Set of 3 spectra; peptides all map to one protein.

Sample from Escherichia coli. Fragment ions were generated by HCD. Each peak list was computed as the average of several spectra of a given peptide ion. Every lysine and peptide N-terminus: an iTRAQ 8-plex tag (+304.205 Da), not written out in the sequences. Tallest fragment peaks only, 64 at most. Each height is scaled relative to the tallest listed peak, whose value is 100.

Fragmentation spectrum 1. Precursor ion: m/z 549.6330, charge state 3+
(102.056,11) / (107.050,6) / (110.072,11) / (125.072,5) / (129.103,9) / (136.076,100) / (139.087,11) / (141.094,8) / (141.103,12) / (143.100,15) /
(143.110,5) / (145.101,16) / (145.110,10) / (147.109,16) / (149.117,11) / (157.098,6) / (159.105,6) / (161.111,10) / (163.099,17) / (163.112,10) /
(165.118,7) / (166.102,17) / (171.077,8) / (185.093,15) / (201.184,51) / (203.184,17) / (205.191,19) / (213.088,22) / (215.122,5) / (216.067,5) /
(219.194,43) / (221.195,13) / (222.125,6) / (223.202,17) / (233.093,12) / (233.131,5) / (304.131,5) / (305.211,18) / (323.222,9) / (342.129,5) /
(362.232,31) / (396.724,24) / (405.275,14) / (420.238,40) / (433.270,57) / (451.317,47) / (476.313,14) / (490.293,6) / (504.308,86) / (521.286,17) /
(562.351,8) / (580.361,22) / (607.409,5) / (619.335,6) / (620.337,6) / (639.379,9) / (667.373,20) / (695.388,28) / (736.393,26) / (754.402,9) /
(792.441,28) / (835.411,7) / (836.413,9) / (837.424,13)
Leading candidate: GAAYSTPDEK - 99%
Assignments: 136.076: immonium Y | 504.308: b3 | 433.270: b2 | 451.317: y1 | 362.232: b1 | 695.388: y3 | 792.441: y4 | 736.393: b5-H2O | 396.724: y4(2+) | 213.088: int(PD) | 580.361: y2 | 667.373: b4 | 305.211: intact tag | 185.093: int(PD-CO) | 405.275: a2 | 476.313: a3 | 102.056: immonium E | 639.379: a4 | 754.402: b5 | 562.351: y2-H2O | 342.129: int(PDE)

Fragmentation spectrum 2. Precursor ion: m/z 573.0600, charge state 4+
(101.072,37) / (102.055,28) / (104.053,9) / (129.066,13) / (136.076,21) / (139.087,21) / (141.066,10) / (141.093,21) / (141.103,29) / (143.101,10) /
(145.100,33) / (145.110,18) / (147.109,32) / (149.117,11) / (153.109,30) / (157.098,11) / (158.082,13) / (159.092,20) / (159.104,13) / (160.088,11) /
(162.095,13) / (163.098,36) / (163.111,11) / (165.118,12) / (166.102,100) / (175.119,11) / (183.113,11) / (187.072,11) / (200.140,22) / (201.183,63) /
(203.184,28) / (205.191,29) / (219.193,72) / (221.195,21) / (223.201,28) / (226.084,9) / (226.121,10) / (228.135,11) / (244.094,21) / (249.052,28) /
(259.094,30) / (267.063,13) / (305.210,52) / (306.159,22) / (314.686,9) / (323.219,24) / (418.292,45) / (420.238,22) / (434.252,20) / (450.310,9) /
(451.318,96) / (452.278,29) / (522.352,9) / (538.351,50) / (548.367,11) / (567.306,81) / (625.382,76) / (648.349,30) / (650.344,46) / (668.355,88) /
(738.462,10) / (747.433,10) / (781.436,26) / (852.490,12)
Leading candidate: FDTIADNENLNISSK - 99%
Assignments: 451.318: y1 | 668.355: b3 | 567.306: b2 | 625.382: y3 | 305.210: intact tag | 538.351: y2 | 650.344: b3-H2O | 452.278: b1 | 102.055: immonium E | 781.436: b4 | 852.490: b5 | 738.462: y4

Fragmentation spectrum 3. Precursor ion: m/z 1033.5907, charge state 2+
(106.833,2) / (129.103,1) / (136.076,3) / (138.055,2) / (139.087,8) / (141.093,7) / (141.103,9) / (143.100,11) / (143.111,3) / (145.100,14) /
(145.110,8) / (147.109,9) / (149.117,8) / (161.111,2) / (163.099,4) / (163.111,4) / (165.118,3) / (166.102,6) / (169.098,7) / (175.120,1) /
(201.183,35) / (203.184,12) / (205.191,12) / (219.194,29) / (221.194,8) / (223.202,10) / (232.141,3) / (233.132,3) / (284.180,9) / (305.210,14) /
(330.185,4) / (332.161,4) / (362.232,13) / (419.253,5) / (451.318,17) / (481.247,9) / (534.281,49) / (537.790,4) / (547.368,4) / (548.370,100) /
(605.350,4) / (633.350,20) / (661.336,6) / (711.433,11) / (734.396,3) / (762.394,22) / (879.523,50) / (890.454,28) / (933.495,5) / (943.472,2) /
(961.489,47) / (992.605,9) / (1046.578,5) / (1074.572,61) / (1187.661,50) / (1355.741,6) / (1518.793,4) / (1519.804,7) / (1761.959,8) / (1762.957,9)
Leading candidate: GGDVEQALLPAYPK - 99%
Assignments: 548.370: y2 | 1074.572: b8 | 1187.661: b9 | 879.523: y5 | 534.281: b3 | 961.489: b7 | 890.454: b6 | 762.394: b5 | 633.350: b4 | 451.318: y1 | 305.210: intact tag | 362.232: b1 | 711.433: y3 | 141.103: int(PA-CO) | 992.605: y6 | 169.098: int(PA) | 1355.741: b11 | 1046.578: a8 | 933.495: a7 | 419.253: b2 | 332.161: int(PAY) | 605.350: a4 | 734.396: a5 | 136.076: immonium Y | 943.472: b7-H2O

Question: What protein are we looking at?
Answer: Membrane protein insertase YidC (yidC, P25714).

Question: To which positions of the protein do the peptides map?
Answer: GGDVEQALLPAYPK (76-89), GAAYSTPDEK (220-229), FDTIADNENLNISSK (235-249).

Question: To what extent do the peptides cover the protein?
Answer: Out of 548 residues, 39; that is 7%.